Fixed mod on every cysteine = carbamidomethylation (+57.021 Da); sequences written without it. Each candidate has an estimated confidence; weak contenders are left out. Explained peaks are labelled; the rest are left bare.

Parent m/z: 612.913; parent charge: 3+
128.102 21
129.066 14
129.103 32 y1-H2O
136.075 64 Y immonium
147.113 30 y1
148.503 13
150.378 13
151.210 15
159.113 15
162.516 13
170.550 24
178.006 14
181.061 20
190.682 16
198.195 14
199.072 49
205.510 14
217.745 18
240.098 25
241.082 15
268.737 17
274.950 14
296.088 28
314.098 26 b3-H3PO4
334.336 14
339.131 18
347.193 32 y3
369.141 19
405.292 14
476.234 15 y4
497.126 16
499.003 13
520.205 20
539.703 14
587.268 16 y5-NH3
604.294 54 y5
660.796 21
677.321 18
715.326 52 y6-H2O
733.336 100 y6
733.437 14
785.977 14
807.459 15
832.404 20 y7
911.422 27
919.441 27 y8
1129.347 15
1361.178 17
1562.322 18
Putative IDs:
1. EDS[+79.9663]AYGSQSVEQEAEK, likely
2. EDSAY[+79.9663]GSQSVEQEAEK, long shot
3. EDSAYGS[+79.9663]QSVEQEAEK, long shot
The doubt is over which residue is modified.
Protein's organism: Homo sapiens

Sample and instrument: The sample derives from Homo sapiens. Sample details: strain: U2OS expressing HA-RelA; material: HA-RelA immunoprecipitate from cell lysate; genotype: stable HA-RelA expression; extract: TiO2 phosphopeptide enrichment; medium: DMEM with 10% fetal bovine serum. Digestion was done with trypsin. Mass spectrometer Q Exactive HF, fragmentation CID.